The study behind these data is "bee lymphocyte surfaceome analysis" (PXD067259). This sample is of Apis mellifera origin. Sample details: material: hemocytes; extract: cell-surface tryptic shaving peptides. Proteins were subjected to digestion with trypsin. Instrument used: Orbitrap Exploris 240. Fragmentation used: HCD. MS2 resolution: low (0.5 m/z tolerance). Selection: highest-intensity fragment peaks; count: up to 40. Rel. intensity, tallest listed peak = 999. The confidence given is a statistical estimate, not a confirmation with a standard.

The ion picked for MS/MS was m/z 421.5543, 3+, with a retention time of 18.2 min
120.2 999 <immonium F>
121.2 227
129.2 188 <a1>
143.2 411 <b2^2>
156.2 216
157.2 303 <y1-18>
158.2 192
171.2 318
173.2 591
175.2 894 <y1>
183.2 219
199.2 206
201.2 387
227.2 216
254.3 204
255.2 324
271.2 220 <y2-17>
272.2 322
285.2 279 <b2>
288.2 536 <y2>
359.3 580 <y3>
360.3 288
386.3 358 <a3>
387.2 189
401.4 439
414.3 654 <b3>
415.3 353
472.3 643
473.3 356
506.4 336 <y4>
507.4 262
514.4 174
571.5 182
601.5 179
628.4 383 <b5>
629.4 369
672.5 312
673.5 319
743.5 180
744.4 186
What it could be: {"RQEVDEFALR": "confident, 99%"}
Modifications: none
Chemical formula: C54H87N17O18
Monoisotopic mass: 1261.6415 Da
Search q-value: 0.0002
Source protein: 3-ketoacyl-CoA thiolase, mitochondrial (408291, A0A7M7R2I6)
Protein positions: 178-187
Protein's organism: Apis mellifera
Observed mass: 1261.641 Da
Stretches of unproven order: R1-Q2, V4-D5